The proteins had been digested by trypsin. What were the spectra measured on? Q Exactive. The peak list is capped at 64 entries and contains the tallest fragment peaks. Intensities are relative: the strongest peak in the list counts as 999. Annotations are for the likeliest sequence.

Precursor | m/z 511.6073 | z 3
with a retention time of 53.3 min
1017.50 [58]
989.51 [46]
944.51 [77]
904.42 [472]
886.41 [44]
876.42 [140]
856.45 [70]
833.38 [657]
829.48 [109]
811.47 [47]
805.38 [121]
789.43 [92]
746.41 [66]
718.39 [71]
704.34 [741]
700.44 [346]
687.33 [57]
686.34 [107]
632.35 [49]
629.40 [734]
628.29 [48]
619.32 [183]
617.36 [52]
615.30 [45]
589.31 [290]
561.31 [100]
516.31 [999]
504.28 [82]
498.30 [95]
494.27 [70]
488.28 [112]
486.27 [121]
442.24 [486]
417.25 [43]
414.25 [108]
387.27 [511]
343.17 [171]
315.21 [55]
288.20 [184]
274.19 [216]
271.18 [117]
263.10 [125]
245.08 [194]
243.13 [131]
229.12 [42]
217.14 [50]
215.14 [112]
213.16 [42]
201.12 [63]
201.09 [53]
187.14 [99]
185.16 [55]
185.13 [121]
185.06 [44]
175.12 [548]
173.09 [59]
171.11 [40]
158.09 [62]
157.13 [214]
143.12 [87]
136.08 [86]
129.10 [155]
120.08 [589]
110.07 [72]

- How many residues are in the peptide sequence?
  It has 13 residues.

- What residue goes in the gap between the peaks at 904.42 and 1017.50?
  Peak-to-peak difference 113.08; matches leucine or isoleucine (L/I), residue mass 113.08.

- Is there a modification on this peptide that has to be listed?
  None.

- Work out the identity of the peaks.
  y1 +R: 175.12
y2 +L: 288.20
y3 +V: 387.27
y4 +E: 516.31
y5 +L: 629.40
y5++: 315.21
y6 +A: 700.44
y7 +E: 829.48
y8 +D: 944.51
b3 +RGE: 343.17
b4 +V: 442.24
b5 +F: 589.31
b6 +D: 704.34
b7 +E: 833.38
b8 +A: 904.42
b9 +L: 1017.50
y1-NH3: 158.09
y2-NH3: 271.18
y4-H2O: 498.30
y7-H2O: 811.47
b8-H2O: 886.41
a4: 414.25
a5: 561.31
a7: 805.38
a8: 876.42
int(AL-CO): 157.13
int(EA-CO): 173.09
int(AL): 185.13
int(VL-CO): 185.16
int(EA): 201.09
int(EV-CO): 201.12
int(VL): 213.16
int(LE-CO): 215.14
int(EV): 229.12
int(LE): 243.13
int(DE): 245.08
int(FD): 263.10
immonium F: 120.08

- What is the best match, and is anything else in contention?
  RGEVFDEALEVLR
Match probability: 0.99
Close rivals: -

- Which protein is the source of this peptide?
  Luciferase-like domain-containing protein (FRAAL0761, Q0RSM8), residues 140 to 152.